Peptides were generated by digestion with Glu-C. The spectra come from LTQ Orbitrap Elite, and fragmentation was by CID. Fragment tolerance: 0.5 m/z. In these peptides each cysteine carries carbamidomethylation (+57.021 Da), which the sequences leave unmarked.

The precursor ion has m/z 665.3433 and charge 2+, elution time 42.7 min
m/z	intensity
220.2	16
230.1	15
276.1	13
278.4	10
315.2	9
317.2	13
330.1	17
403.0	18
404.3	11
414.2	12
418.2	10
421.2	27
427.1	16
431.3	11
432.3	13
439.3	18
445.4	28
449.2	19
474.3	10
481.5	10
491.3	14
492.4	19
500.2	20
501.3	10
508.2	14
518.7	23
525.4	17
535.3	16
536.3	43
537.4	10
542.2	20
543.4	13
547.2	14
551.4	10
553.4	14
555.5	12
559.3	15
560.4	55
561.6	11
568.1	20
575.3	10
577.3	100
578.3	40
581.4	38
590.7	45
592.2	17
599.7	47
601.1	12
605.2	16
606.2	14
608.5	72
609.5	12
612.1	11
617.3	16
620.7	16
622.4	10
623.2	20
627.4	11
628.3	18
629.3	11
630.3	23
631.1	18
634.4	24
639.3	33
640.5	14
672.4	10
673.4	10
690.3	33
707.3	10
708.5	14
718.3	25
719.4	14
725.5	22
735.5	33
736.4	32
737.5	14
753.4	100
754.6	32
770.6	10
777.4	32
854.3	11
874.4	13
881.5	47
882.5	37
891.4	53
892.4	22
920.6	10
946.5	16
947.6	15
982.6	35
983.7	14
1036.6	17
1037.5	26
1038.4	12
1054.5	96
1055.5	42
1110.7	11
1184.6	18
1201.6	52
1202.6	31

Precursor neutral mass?
With 1.00728 as the proton mass, (m/z − 1.00728) × 2 = 1328.672 Da.

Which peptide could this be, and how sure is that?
{"KFYNSIKTQSN": "confident"}

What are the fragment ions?
753.4 (b6), 577.3 (y5), 1054.5 (y9), 891.4 (y8), 1201.6 (y10), 881.5 (b7), 536.3 (b4-NH3), 1055.5 (y9 iso1), 578.3 (y5 iso1), 982.6 (b8), 690.3 (y6), 777.4 (y7), 1202.6 (y10 iso1), 421.2 (b3-H2O), 1037.5 (y9-NH3), 892.4 (y8 iso1), 449.2 (y4), 439.3 (b3), 1184.6 (y10-NH3), 330.1 (y3-H2O), 220.2 (y2), 535.3 (b4-H2O), 559.3 (y5-H2O), 983.7 (b8 iso1), 276.1 (b2), 874.4 (y8-NH3), 1038.4 (y9-NH3 iso1), 1110.7 (b9), 537.4 (b4-NH3 iso1)